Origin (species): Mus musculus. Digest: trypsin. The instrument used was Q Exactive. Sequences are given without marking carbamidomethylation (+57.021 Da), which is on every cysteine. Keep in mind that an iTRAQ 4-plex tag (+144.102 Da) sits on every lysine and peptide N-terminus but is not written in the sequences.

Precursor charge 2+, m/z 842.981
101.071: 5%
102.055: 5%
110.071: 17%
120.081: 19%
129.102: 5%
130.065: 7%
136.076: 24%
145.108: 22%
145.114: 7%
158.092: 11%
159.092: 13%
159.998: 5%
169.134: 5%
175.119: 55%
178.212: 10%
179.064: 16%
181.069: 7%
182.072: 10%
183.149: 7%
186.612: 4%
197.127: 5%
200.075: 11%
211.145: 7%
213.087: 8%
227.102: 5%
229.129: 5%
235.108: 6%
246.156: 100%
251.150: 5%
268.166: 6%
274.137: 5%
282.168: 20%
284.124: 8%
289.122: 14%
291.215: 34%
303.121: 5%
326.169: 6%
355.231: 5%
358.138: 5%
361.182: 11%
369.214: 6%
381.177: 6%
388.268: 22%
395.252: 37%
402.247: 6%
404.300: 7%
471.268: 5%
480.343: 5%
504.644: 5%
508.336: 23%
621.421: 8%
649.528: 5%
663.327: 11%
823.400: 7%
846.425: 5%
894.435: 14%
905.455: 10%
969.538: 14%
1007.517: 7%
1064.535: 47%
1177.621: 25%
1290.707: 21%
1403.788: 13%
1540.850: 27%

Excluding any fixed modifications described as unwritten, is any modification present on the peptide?
None to report.

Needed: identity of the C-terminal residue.
Arginine, i.e. R.

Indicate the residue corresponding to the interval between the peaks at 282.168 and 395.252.
A difference of 113.084 is observed; it matches leucine or isoleucine (L/I), residue mass 113.084.

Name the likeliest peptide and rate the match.
HLLLGLASFVEDAR (prob. 99%)

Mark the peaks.
246.156: y2
175.119: y1
1064.535: y10
395.252: b2
1177.621: y11
508.336: b3
145.108: whole tag
1290.707: y12
282.168: b1
120.081: immonium F
110.071: immonium H
894.435: y8
1403.788: y13
361.182: y3
158.092: y1-NH3
621.421: b4
1007.517: y9
823.400: y7
235.108: internal SF
229.129: y2-NH3
480.343: a3
355.231: internal LGLA
102.055: immonium E